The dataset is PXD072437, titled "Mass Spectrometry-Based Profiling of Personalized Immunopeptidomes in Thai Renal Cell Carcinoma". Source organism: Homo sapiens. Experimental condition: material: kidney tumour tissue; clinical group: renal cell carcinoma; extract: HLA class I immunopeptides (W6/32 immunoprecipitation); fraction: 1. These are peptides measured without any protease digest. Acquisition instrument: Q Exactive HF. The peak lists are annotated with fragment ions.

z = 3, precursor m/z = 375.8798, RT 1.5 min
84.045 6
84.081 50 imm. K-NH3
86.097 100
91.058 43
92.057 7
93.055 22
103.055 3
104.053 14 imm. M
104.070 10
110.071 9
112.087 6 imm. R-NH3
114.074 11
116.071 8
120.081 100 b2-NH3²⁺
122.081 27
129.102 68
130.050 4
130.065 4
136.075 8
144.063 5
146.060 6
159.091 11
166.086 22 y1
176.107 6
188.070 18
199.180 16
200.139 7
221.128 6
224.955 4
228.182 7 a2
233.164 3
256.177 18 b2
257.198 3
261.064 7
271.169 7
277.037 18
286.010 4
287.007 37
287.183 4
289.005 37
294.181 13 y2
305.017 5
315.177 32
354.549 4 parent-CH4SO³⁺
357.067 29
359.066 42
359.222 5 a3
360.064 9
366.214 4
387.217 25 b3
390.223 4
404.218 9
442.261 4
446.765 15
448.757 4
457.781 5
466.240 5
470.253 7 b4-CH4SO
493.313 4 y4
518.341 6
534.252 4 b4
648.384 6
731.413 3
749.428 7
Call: RVMM[+15.9949]VAKKF
Certainty: high
Modifications: oxidation on M4
Calculated mass: 1124.6198 Da
Cleavages seen: 6 of 8
Protein: Protein disulfide-isomerase A3 (PDIA3, P30101)
Taxon: Homo sapiens
Precursor neutral mass: 1124.618 Da
Residues the ladder does not order: R1-V2, A6-K7